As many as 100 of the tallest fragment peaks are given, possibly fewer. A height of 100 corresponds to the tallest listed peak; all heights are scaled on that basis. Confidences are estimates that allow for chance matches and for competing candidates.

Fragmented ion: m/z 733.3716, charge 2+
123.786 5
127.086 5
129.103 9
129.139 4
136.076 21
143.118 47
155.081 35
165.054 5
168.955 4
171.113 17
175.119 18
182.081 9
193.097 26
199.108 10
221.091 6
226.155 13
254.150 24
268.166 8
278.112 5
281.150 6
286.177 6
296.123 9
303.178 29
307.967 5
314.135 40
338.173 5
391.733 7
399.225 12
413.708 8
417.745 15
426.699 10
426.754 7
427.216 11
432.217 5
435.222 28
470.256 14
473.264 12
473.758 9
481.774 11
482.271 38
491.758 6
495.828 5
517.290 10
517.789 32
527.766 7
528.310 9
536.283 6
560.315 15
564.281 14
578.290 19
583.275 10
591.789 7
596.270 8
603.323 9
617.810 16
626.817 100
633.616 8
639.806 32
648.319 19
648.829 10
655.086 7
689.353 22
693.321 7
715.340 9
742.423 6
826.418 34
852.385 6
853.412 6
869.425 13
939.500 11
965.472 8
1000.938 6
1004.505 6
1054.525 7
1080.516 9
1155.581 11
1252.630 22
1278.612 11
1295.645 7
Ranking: no confident match
Observed mass: 1464.729 Da

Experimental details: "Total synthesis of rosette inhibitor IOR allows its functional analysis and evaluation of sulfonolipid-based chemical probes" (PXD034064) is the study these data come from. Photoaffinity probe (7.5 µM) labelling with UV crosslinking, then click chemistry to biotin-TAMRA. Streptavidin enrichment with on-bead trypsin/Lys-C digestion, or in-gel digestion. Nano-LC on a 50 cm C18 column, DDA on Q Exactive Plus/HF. Digestion: trypsin.